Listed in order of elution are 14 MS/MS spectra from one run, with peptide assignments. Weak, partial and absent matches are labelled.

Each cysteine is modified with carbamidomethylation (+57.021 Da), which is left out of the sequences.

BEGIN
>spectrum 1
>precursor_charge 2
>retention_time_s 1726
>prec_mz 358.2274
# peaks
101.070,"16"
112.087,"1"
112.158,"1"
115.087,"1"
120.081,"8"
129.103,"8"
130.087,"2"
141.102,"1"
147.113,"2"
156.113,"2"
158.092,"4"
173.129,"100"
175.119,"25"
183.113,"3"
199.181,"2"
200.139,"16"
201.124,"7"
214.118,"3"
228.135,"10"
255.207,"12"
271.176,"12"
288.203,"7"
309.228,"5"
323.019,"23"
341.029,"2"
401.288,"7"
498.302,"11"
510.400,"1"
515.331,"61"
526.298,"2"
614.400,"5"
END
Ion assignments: y1 = 175.119; y2 = 288.203; y3 = 401.288; y5 = 515.331; b2 = 201.124; y1-17 = 158.092; y2-17 = 271.176; y5-17 = 498.302; b2-18 = 183.113; a2 = 173.129; GGL internal = 228.135; immonium R-17 = 112.087
Interpretation: LSGGLLR (confidence 85%)

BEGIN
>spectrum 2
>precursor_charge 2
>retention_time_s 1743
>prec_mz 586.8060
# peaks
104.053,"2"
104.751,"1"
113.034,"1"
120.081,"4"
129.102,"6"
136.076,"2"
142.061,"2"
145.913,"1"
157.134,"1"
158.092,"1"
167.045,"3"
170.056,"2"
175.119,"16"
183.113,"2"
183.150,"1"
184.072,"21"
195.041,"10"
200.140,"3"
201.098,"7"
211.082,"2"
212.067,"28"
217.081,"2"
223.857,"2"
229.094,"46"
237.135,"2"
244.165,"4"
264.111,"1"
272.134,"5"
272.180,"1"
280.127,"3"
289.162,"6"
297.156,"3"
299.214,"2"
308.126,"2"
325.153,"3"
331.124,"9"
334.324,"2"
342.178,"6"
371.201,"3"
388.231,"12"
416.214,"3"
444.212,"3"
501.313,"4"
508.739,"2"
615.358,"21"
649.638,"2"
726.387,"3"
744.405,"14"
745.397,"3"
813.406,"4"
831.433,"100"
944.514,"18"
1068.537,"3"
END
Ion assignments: y1 = 175.119; y2 = 289.162; y3 = 388.231; y4 = 501.313; y5 = 615.358; y6 = 744.405; y7 = 831.433; y8 = 944.514; b2 = 229.094; b3 = 342.178; y1-17 = 158.092; y2-17 = 272.134; y3-17 = 371.201; y6-18 = 726.387; b2-18 = 211.082; b2-17 = 212.067; b3-17 = 325.153; a2 = 201.098; SE internal = 217.081; SEN internal = 331.124; NISE internal = 444.212
Interpretation: NNISENIVNR (confidence 99%)

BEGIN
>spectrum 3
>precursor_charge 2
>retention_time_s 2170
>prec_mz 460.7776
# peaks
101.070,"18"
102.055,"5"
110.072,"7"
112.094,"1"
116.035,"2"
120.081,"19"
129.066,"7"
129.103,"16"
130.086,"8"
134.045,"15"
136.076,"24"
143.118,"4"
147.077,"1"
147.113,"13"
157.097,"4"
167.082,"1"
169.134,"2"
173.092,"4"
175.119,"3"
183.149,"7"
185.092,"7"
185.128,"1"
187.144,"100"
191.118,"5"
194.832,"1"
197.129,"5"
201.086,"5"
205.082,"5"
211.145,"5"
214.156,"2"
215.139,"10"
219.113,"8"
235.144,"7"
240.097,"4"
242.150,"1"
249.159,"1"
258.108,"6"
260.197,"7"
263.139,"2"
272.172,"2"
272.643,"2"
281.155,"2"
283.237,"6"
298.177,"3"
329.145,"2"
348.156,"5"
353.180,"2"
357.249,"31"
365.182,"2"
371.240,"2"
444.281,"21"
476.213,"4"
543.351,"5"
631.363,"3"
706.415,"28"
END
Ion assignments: y1 = 147.113; y2 = 260.197; y3 = 357.249; y4 = 444.281; y5 = 543.351; y6 = 706.415; b2 = 215.139; y1-18 = 129.103; y1-17 = 130.086; b2-18 = 197.129; a2 = 187.144; SP-28 internal = 157.097; SP-18 internal = 167.082; PL-28 internal = 183.149; SP internal = 185.092; PL internal = 211.145; YV-28 internal = 235.144; YV internal = 263.139; SPL internal = 298.177; immonium Y = 136.076
Interpretation: TIYVSPLK (confidence 99%)

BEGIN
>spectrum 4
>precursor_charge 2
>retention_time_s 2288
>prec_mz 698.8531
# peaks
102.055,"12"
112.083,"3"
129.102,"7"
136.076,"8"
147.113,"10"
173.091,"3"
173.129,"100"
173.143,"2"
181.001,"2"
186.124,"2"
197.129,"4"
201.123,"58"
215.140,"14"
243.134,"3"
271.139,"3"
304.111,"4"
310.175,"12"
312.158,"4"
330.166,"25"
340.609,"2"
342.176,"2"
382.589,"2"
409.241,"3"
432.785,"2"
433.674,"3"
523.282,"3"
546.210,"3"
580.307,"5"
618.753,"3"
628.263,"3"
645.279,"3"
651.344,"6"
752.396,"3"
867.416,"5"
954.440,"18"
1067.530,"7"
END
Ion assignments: y1 = 147.113; y2 = 310.175; y3 = 409.241; y4 = 523.282; y5 = 580.307; y6 = 651.344; y7 = 752.396; y8 = 867.416; y9 = 954.440; y10 = 1067.530; b2 = 201.123; b3 = 330.166; y1-18 = 129.102; b3-18 = 312.158; a2 = 173.129; TA internal = 173.091; LE-28 internal = 215.140; LE internal = 243.134; GNV internal = 271.139; SDT internal = 304.111; AGNV internal = 342.176; immonium E = 102.055; immonium Y = 136.076
Interpretation: SLEISDTAGNVYK (confidence 99%)

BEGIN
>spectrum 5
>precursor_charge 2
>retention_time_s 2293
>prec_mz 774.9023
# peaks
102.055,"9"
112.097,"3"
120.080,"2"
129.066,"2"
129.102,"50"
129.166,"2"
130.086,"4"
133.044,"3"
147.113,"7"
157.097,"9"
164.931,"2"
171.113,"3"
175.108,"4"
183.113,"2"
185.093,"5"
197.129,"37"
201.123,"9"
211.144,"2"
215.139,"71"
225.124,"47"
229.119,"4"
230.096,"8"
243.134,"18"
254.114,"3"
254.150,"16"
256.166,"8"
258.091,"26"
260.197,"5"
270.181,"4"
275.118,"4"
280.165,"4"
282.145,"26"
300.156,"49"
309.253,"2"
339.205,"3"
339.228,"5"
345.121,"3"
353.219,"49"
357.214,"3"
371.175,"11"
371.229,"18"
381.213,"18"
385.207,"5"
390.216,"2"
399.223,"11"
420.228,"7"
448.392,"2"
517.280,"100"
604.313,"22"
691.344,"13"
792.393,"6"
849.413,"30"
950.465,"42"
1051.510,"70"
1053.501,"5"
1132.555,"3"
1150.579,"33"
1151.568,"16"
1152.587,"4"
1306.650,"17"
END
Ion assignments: y1 = 147.113; y2 = 260.197; y3 = 420.228; y4 = 517.280; y5 = 604.313; y6 = 691.344; y7 = 792.393; y8 = 849.413; y9 = 950.465; y10 = 1051.510; y11 = 1150.579; b2 = 243.134; b3 = 300.156; b4 = 399.223; y1-18 = 129.102; y1-17 = 130.086; b2-18 = 225.124; b3-18 = 282.145; b4-18 = 381.213; a1 = 102.055; a2 = 215.139; a4 = 371.229; GV internal = 157.097; IG internal = 171.113; VT-18 internal = 183.113; SP internal = 185.093; VT internal = 201.123; PC-28 internal = 230.096; GVV internal = 256.166; PC internal = 258.091; IGV internal = 270.181; SPC internal = 345.121; GVVT internal = 357.214; PCL internal = 371.175; immonium C(cam) = 133.044
Interpretation: EIGVVTTGTSSPCLK (confidence 99%)

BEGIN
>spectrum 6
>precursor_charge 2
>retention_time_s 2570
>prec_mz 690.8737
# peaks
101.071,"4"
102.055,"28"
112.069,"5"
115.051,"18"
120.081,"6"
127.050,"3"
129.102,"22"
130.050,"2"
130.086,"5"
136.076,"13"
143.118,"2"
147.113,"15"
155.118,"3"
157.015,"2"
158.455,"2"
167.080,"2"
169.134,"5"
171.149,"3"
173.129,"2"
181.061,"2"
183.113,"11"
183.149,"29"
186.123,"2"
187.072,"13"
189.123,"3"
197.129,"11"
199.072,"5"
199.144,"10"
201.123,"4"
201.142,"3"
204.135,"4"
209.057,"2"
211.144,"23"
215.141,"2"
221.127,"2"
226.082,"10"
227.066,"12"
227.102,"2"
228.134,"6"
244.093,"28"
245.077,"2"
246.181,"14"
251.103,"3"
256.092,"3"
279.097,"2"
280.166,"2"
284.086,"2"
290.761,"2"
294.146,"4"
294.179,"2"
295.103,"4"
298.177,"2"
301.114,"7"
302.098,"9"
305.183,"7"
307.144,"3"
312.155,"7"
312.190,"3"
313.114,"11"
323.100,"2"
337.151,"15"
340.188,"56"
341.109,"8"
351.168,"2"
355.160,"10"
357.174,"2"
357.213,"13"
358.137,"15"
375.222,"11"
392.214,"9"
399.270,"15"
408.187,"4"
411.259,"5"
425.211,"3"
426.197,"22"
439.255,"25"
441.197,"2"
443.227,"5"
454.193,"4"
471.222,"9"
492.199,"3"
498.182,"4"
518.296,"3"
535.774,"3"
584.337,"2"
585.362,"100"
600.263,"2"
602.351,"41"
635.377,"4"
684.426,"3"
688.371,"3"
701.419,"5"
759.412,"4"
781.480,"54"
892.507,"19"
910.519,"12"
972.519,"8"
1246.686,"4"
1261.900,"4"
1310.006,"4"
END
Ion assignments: y1 = 147.113; y2 = 246.181; y3 = 375.222; y5 = 585.362; y6 = 684.426; y7 = 781.480; y8 = 910.519; b2 = 115.051; b3 = 244.093; b4 = 358.137; b5 = 471.222; b6 = 600.263; y1-18 = 129.102; y1-17 = 130.086; y3-18 = 357.213; y8-18 = 892.507; b3-18 = 226.082; b4-17 = 341.109; b5-17 = 454.193; a5 = 443.227; PVP internal = 294.179; GEN internal = 301.114; IEP internal = 340.188; ENI internal = 357.174; IEPV internal = 439.255; PVPIEV internal = 635.377; immonium E = 102.055
Interpretation: GGENIEPVPIEVK (confidence 99%)
Another precursor seems to contribute: EDGVDYVPLSTGK/2 at m/z 690.34, with y2 = 204.135; b2 = 245.077; b3 = 302.098; y3 = 305.183; y4 = 392.214; y6 = 602.351; y7 = 701.419

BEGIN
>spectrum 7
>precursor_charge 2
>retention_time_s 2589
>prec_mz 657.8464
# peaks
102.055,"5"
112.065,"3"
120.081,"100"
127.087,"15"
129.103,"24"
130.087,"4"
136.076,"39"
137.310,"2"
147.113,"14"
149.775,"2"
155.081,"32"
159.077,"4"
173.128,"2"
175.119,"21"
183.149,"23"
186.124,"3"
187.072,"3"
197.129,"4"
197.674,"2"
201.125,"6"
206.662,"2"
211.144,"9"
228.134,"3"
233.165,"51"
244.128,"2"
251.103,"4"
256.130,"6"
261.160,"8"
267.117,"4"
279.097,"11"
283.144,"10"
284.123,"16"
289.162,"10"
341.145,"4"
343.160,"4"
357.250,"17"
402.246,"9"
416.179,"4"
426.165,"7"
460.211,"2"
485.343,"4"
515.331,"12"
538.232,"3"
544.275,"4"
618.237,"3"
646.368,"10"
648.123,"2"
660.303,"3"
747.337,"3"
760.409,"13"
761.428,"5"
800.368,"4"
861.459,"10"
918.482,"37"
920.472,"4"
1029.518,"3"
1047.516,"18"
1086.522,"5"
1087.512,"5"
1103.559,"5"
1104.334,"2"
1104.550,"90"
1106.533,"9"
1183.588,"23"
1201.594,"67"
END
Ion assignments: y1 = 175.119; y2 = 289.162; y3 = 402.246; y4 = 515.331; y5 = 646.368; y6 = 760.409; y7 = 861.459; y8 = 918.482; y9 = 1047.516; y10 = 1104.550; y11 = 1201.594; b2 = 211.144; b8 = 800.368; y9-18 = 1029.518; y10-18 = 1086.522; y10-17 = 1087.512; y11-18 = 1183.588; a2 = 183.149; PG-28 internal = 127.087; PG internal = 155.081; GT internal = 159.077; GE internal = 187.072; IN internal = 228.134; PGE internal = 284.123; PGEG internal = 341.145; immonium E = 102.055
Interpretation: IPGEGTNMLINR (confidence 99%)

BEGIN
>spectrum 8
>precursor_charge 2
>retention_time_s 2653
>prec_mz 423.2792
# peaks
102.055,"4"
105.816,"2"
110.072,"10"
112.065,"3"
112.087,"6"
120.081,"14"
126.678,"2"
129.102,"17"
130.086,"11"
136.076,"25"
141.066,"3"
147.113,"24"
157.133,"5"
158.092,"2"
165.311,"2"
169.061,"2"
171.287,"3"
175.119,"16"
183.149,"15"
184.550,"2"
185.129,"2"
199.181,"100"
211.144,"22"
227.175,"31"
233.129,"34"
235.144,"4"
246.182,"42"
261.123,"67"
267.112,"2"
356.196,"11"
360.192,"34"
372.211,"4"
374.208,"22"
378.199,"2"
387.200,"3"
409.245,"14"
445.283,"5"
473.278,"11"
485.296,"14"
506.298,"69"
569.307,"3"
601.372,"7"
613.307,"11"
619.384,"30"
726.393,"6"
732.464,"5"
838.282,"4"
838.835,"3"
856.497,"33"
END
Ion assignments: y1 = 147.113; y2 = 246.182; y3 = 409.245; y4 = 506.298; y5 = 619.384; y6 = 732.464; b2 = 227.175; y1-18 = 129.102; y1-17 = 130.086; a2 = 199.181; LP-28 internal = 183.149; LP internal = 211.144; PY-28 internal = 233.129; PY internal = 261.123; PYV internal = 360.192; LPY internal = 374.208; LPYV internal = 473.278; immonium Y = 136.076
Interpretation: IILPYVK (confidence 99%)

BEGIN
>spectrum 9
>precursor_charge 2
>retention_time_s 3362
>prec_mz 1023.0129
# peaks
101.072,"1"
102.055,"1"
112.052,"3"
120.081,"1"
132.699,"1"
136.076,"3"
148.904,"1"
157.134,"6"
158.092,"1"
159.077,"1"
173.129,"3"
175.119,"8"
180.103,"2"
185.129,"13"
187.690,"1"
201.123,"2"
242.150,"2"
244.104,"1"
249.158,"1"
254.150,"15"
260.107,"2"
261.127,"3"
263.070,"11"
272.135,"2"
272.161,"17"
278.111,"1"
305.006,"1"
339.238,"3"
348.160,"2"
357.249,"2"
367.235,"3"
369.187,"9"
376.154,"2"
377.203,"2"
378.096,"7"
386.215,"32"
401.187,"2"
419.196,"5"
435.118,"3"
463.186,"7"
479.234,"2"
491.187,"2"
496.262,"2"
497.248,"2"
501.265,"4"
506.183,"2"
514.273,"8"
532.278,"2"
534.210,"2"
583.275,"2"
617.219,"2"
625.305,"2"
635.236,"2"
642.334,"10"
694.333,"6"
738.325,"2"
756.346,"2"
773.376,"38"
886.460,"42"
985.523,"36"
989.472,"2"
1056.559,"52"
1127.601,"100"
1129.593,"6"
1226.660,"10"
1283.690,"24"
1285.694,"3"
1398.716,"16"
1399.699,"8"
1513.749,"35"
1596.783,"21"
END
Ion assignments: y1 = 175.119; y3 = 386.215; y4 = 514.273; y5 = 642.334; y6 = 773.376; y7 = 886.460; y8 = 985.523; y9 = 1056.559; y10 = 1127.601; y11 = 1226.660; y12 = 1283.690; y13 = 1398.716; y14 = 1513.749; b2 = 185.129; b3 = 272.161; b5 = 532.278; b10 = 989.472; y1-17 = 158.092; y2-17 = 272.135; y3-17 = 369.187; y4-18 = 496.262; y4-17 = 497.248; y5-17 = 625.305; y6-17 = 756.346; y15-64 = 1596.783; b3-18 = 254.150; b4-18 = 367.235; a2 = 157.134; AS internal = 159.077; SL-28 internal = 173.129; SL internal = 201.123; VAA internal = 242.150; MQ internal = 260.107; LM(ox) internal = 261.127; M(ox)D internal = 263.070; SLM(ox) internal = 348.160; LM(ox)D internal = 376.154; M(ox)DD internal = 378.096; ASLM(ox) internal = 419.196; M(ox)DDG internal = 435.118; SLM(ox)D internal = 463.186; immonium Q = 101.072
Interpretation: IASLM(ox)DDGVAAVIMQQPNR (confidence 99%)

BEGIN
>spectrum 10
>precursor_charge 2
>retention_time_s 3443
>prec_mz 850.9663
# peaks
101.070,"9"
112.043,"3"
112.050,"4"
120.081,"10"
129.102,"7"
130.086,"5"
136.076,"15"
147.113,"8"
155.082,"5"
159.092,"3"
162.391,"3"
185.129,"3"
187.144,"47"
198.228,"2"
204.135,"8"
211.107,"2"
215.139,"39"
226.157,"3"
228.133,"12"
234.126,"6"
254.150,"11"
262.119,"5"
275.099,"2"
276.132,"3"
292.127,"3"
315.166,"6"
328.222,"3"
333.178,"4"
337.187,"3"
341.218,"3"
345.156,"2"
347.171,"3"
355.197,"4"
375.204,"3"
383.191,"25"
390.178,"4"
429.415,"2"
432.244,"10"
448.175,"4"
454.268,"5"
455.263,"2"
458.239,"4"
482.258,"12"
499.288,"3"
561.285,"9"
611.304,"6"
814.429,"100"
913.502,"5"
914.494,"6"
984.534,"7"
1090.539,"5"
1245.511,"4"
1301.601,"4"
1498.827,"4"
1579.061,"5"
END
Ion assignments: y1 = 147.113; y2 = 204.135; y3 = 333.178; y4 = 432.244; y5 = 561.285; y8 = 814.429; y9 = 913.502; b2 = 215.139; b3 = 328.222; b9 = 984.534; y1-18 = 129.102; y1-17 = 130.086; y3-18 = 315.166; a2 = 187.144; PG internal = 155.082; LN internal = 228.133; NF-28 internal = 234.126; VPG internal = 254.150; NF internal = 262.119; FQ internal = 276.132; LLN internal = 341.218; FQA internal = 347.171; LNF internal = 375.204; PGVE internal = 383.191; NFQ internal = 390.178; PGVEV internal = 482.258; PGVEVE internal = 611.304; immonium Q = 101.070; immonium F = 120.081
Interpretation: TLLNFQAVPGVEVEGK (confidence 99%)

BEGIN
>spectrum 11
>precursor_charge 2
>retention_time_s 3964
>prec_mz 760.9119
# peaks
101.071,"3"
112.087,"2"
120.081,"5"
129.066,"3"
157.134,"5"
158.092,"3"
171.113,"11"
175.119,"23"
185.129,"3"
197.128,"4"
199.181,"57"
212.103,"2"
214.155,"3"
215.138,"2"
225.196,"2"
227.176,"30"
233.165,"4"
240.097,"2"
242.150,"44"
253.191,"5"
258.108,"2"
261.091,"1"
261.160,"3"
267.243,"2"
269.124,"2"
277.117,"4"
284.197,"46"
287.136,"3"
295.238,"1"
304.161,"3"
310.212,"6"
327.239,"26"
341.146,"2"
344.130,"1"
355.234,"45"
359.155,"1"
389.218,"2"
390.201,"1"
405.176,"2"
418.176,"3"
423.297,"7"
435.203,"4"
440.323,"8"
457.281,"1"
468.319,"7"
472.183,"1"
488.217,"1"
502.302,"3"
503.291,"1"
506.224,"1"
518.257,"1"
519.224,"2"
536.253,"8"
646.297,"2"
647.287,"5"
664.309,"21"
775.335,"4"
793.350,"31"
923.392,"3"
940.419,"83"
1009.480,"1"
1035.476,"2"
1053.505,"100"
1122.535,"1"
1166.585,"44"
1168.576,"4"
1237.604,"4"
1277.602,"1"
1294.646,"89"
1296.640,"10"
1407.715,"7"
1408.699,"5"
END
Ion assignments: y1 = 175.119; y2 = 304.161; y3 = 435.203; y4 = 536.253; y5 = 664.309; y6 = 793.350; y7 = 940.419; y8 = 1053.505; y9 = 1166.585; y11 = 1294.646; b2 = 227.176; b3 = 284.197; b4 = 355.234; b5 = 468.319; y1-17 = 158.092; y2-17 = 287.136; y3-17 = 418.176; y4-17 = 519.224; y5-18 = 646.297; y5-17 = 647.287; y6-18 = 775.335; y7-17 = 923.392; a2 = 199.181; a4 = 327.239; a5 = 440.323; GA internal = 129.066; AI-28 internal = 157.134; LG internal = 171.113; AI internal = 185.129; LF-28 internal = 233.165; EQ-18 internal = 240.097; LGA internal = 242.150; EQ internal = 258.108; ME internal = 261.091; LF internal = 261.160; FE internal = 277.117; EQT-18 internal = 341.146; EQT internal = 359.155; LFE internal = 390.201; FEQ internal = 405.176; FEQT internal = 506.224; immonium Q = 101.071; immonium R-17 = 112.087; immonium F = 120.081
Interpretation: ILGAILFEQTMER (confidence 99%)

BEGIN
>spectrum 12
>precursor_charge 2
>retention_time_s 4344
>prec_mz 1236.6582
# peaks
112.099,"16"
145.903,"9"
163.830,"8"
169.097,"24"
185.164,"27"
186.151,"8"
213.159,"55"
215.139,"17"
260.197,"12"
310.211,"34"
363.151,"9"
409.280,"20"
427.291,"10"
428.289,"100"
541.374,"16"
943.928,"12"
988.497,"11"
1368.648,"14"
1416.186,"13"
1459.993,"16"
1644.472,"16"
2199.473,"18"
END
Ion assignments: y2 = 260.197; y4 = 428.289; y5 = 541.374; b2 = 213.159; b4 = 427.291; b4-18 = 409.280; a2 = 185.164; PA internal = 169.097; LT internal = 215.139
Interpretation: VLLTIYNSNDNFLSSSYLPALK (confidence 60%)

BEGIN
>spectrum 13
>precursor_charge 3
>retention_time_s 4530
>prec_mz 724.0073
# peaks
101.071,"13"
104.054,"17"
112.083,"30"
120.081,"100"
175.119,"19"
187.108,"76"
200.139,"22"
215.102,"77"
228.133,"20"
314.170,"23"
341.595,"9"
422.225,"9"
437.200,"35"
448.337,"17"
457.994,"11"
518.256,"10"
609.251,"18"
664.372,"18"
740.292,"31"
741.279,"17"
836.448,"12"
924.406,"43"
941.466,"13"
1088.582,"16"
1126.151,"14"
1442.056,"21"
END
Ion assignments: y1 = 175.119; y3 = 437.200; y5 = 609.251; y6 = 740.292; y8 = 924.406; b2 = 215.102; b3 = 314.170; a2 = 187.108; LN-28 internal = 200.139; LN internal = 228.133; immonium M = 104.054
Interpretation: DVVLNSGSEM(ox)VVAIMGDMMR (confidence 90%)

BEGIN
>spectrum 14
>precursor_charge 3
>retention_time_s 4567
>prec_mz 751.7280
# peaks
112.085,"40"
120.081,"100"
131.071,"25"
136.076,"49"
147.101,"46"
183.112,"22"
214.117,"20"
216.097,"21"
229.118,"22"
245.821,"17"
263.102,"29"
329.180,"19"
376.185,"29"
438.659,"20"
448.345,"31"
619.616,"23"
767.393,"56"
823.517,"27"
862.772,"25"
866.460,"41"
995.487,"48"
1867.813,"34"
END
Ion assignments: y6 = 767.393; y7 = 866.460; b2 = 263.102; b3 = 376.185; VN internal = 214.117; NT internal = 216.097; DI internal = 229.118; LNT internal = 329.180; immonium F = 120.081; immonium Y = 136.076
Interpretation: FDIVNPTSSLALEVLNTYEK (confidence 90%)

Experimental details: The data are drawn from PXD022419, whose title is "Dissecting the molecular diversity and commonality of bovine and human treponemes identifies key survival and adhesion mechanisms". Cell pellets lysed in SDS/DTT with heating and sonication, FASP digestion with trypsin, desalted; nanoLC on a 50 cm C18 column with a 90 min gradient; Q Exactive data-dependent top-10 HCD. Sample conditions: organism: Treponema pedis; material: cell pellet. The proteins were cleaved with trypsin. Measured on Q Exactive.